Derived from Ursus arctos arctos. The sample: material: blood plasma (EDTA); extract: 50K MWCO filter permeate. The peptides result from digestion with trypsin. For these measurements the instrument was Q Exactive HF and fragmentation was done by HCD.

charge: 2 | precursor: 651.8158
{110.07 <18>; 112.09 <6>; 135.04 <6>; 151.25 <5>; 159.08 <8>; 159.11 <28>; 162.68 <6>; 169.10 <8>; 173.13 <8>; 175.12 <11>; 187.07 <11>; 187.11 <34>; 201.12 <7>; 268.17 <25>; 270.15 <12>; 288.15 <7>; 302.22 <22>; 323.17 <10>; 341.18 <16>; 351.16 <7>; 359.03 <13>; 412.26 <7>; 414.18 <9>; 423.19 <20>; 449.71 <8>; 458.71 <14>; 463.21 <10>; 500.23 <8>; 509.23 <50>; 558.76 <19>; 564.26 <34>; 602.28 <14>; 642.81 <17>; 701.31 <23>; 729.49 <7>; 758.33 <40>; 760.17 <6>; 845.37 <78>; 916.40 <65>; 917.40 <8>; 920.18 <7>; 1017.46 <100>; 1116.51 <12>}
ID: VSVTASGHTC(+57.02)QR
Certainty: confident
Calculated mass: 1301.6146 Da; Mass error: +1.9 ppm; Share of listed intensity explained: 84%; Cleavages seen: 10 of 11
Explained peaks:
{110.07 <18> = immonium H; 112.09 <6> = immonium R-NH3; 135.04 <6> = n/a; 151.25 <5> = n/a; 159.08 <8> = int(AS); 159.11 <28> = a2; 162.68 <6> = n/a; 169.10 <8> = b2-H2O; 173.13 <8> = int(VT-CO); 175.12 <11> = y1; 187.07 <11> = n/a; 187.11 <34> = b2; 201.12 <7> = int(VT); 268.17 <25> = b3-H2O; 270.15 <12> = int(SVT-H2O); 288.15 <7> = int(SVT); 302.22 <22> = n/a; 323.17 <10> = n/a; 341.18 <16> = n/a; 351.16 <7> = n/a; 359.03 <13> = n/a; 412.26 <7> = n/a; 414.18 <9> = y7-H2O²⁺; 423.19 <20> = y7²⁺; 449.71 <8> = y8-H2O²⁺; 458.71 <14> = y8²⁺; 463.21 <10> = y3; 500.23 <8> = y9-H2O²⁺; 509.23 <50> = y9²⁺; 558.76 <19> = y10²⁺; 564.26 <34> = y4; 602.28 <14> = y11²⁺; 642.81 <17> = p-H2O²⁺; 701.31 <23> = y5; 729.49 <7> = n/a; 758.33 <40> = y6; 760.17 <6> = n/a; 845.37 <78> = y7; 916.40 <65> = y8; 917.40 <8> = n/a; 920.18 <7> = n/a; 1017.46 <100> = y9; 1116.51 <12> = y10}